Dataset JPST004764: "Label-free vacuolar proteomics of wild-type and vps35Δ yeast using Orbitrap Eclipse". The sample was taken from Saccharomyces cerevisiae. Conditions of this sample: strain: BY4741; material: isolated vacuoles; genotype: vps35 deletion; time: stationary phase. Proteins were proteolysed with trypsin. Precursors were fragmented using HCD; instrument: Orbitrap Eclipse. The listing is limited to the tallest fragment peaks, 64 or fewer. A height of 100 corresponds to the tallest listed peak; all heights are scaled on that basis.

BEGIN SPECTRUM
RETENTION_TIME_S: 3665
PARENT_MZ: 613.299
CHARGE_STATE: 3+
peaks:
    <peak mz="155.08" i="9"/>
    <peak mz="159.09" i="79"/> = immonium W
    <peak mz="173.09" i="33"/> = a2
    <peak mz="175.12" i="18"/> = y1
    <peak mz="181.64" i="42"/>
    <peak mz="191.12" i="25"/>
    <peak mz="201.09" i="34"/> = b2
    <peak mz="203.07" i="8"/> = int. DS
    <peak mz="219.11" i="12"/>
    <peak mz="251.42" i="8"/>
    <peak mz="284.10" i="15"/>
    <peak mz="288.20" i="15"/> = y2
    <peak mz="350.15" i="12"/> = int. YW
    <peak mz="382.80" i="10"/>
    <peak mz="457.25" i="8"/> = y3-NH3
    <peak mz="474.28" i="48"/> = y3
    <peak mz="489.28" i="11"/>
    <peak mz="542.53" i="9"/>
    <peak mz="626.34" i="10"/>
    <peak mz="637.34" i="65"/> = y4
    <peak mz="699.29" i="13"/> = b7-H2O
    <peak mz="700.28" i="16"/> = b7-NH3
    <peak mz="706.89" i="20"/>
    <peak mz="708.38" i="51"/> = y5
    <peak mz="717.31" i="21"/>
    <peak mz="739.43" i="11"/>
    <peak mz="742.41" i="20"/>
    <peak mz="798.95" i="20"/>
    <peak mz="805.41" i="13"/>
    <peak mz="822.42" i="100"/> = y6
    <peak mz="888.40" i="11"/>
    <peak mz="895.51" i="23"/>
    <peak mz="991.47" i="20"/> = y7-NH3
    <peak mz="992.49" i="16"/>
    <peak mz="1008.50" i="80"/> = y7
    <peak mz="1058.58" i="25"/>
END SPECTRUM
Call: AELDSNSLWNAYWLR
Certainty: 99%
Modifications: none
Monoisotopic mass: 1836.8795 Da
Explained intensity: 65%
Cleavages seen: 8 of 14